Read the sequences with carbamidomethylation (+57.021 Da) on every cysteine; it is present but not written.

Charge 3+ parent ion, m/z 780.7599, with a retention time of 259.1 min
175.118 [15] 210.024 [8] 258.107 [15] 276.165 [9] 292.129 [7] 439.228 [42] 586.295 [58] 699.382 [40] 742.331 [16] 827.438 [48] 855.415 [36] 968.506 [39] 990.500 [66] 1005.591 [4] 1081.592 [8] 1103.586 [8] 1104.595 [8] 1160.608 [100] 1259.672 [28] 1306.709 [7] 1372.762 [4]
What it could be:
#1 AADADVQALLLVGLYQLFYTR 99%
PTMs: none | Formula: C109H170N26O31 | Precursor mass error: +2.3 ppm | Explained intensity: 97% | Taxon: Pseudomonas putida | Measured neutral mass: 2339.258 Da
Ion assignments: y1+ 175.118, y2+ 276.165, y3+ 439.228, y4+ 586.295, y5+ 699.382, y6+ 827.438, y7+ 990.500, y8+ 1103.586, y9+ 1160.608, y10+ 1259.672, y11+ 1372.762, b3+ 258.107, b8+ 742.331, b9+ 855.415, b10+ 968.506, b11+ 1081.592, int YQ 292.129, y8+ isotope 1104.595

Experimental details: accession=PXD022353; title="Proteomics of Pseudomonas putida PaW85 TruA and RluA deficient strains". Taxonomy: Pseudomonas putida KT2440. The digestion used trypsin. Instrument = LTQ Orbitrap XL.